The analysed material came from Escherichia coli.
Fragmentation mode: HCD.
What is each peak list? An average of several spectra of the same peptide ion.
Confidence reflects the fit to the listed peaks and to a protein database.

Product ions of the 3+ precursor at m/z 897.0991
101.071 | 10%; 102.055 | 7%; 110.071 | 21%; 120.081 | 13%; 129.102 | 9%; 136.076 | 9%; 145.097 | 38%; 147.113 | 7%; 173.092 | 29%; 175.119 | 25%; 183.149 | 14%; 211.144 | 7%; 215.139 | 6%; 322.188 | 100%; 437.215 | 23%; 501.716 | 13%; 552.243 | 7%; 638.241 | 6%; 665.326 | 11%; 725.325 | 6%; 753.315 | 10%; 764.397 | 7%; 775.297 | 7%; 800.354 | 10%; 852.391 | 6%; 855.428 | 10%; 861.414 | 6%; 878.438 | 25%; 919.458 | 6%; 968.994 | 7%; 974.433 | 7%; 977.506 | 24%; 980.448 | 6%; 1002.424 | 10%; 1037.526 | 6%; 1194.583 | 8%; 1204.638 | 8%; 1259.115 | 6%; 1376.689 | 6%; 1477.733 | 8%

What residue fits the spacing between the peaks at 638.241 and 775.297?
It works out to 137.056, which fits histidine (H) (residue mass 137.059).

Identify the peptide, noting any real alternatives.
* TAEGGAEHVQPITGDNIVNVLDDFR, carrying a sodium ion in place of a proton (+21.982 Da) at an undetermined site, 0.99

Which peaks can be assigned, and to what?
322.188 -> y2, 145.097 -> a2, 173.092 -> b2, 175.119 -> y1, 878.438 -> y7, 977.506 -> y8, 437.215 -> y3, 110.071 -> H immonium, 183.149 -> int PI-CO, 501.716 -> b10++, 120.081 -> F immonium, 665.326 -> y5, 1002.424 -> b10, 800.354 -> b16++, 101.071 -> Q immonium, 1477.733 -> y13, 1204.638 -> y10, 1194.583 -> y22++, 211.144 -> int PI, 764.397 -> y6, 775.297 -> b8, 974.433 -> a10, 552.243 -> y4, 102.055 -> E immonium, 1376.689 -> y12, 861.414 -> y7-NH3, 638.241 -> b7, 1259.115 -> y23++, 215.139 -> int IT

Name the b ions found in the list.
b2, b7, b8, b10 and b16.

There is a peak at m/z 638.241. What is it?
m/z 638.241 is labelled b7, which refers to the first 7 residues (TAEGGAE), charge 1+.

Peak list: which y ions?
y1, y2, y3, y4, y5, y6, y7, y8, y10, y12, y13, y22 and y23.